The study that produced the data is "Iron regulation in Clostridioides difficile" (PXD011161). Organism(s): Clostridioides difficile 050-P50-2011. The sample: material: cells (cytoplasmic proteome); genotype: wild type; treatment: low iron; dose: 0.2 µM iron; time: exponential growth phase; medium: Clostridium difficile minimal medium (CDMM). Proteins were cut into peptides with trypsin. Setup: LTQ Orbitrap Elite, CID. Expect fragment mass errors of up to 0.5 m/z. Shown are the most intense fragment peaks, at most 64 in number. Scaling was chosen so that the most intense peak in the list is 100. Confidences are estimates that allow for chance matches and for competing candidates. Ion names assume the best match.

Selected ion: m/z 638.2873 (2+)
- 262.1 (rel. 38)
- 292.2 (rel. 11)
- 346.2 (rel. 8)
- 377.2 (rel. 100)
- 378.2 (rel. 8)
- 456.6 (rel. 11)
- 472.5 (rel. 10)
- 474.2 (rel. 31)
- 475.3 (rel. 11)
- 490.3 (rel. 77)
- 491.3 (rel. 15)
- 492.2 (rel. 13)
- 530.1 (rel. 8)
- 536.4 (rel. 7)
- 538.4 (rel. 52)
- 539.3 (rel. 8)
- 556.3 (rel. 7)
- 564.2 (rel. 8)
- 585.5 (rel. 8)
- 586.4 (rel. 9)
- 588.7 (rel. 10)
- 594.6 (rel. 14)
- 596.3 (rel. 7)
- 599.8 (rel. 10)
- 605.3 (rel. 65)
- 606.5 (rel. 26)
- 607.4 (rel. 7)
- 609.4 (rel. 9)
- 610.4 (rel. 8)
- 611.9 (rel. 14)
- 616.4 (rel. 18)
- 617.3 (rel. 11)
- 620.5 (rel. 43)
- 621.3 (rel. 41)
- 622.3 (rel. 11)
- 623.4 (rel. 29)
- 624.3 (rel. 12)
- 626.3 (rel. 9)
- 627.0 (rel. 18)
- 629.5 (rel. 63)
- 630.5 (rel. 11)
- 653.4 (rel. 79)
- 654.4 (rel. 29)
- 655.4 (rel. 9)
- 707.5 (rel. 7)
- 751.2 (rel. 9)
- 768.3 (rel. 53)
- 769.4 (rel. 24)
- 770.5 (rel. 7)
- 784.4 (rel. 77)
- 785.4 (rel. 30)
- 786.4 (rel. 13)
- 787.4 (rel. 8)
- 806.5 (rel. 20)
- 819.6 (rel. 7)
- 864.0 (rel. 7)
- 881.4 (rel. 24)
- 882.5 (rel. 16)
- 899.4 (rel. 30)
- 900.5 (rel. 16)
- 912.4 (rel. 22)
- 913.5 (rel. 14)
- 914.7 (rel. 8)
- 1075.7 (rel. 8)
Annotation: 262.1 -> y2 +SR, 377.2 -> y3 +N[Deamidated], 490.3 -> y4 +L, 653.4 -> y5 +Y, 784.4 -> y6 +M, 912.4 -> y7 +Q, 1075.7 -> y8 +Y, 538.4 -> y8++, 492.2 -> b4, 623.4 -> b5 +M, 899.4 -> b7 +YL, 346.2 -> b3-H2O, 474.2 -> b4-H2O, 605.3 -> b5-H2O, 768.3 -> b6-H2O, 881.4 -> b7-H2O, 629.5 -> precursor-H2O++, 378.2 -> y3 iso1, 491.3 -> y4 iso1, 624.3 -> b5 iso1, 654.4 -> y5 iso1, 769.4 -> b6-H2O iso1, 785.4 -> y6 iso1, 882.5 -> b7-H2O iso1, 900.5 -> b7 iso1, 913.5 -> y7 iso1
Putative IDs: {"EAYQMYLN[Deamidated]SR": "near certain, 99%"}
Backbone bonds with an ion: 7 of 9
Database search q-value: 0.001
Order taken from the database: E1-A2, S9-R10